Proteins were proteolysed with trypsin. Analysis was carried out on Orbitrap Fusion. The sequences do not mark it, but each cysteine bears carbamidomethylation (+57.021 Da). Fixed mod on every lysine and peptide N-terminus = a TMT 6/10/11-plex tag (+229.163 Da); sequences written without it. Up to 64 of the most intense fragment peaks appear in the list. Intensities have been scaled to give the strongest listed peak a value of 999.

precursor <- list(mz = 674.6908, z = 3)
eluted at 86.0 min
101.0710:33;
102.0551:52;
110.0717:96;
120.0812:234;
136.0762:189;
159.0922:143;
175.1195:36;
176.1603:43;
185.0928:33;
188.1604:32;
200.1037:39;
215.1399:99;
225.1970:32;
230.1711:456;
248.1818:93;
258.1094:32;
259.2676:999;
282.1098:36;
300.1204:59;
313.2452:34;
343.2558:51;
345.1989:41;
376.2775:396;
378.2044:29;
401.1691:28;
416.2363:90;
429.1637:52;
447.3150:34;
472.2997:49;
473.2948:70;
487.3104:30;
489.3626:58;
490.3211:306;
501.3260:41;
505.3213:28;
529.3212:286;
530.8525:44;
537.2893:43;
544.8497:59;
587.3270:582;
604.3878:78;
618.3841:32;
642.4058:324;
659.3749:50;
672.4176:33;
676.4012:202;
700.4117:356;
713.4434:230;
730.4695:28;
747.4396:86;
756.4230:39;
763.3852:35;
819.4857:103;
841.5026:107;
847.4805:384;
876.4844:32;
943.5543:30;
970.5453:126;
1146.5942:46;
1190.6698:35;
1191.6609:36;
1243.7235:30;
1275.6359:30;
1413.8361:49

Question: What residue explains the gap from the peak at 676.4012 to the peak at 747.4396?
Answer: A difference of 71.0384 is observed; it matches alanine (A), residue mass 71.0371.

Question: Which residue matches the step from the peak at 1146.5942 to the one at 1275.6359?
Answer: Subtraction gives 129.0417, which matches the residue mass of glutamate (E) (129.0426).

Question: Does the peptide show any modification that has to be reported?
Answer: No modification to report.

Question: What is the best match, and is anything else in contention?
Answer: LEDIFPSDEAWNK
ID confidence: high
Next best: n/a

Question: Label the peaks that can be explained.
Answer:
376.2775 → y1
490.3211 → y2
676.4012 → y3
747.4396 → y4
876.4844 → y5
343.2558 → b1
472.2997 → b2
587.3270 → b3
700.4117 → b4
847.4805 → b5
1146.5942 → b8
1275.6359 → b9
473.2948 → y2-NH3
659.3749 → y3-NH3
672.4176 → a4
819.4857 → a5
282.1098 → int PSD-H2O
300.1204 → int PSD
429.1637 → int PSDE
102.0551 → imm(E)
120.0812 → imm(F)
159.0922 → imm(W)
230.1711 → whole tag

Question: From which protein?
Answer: Oligopeptidase PepF (pepF, O31605), residues 85 to 97.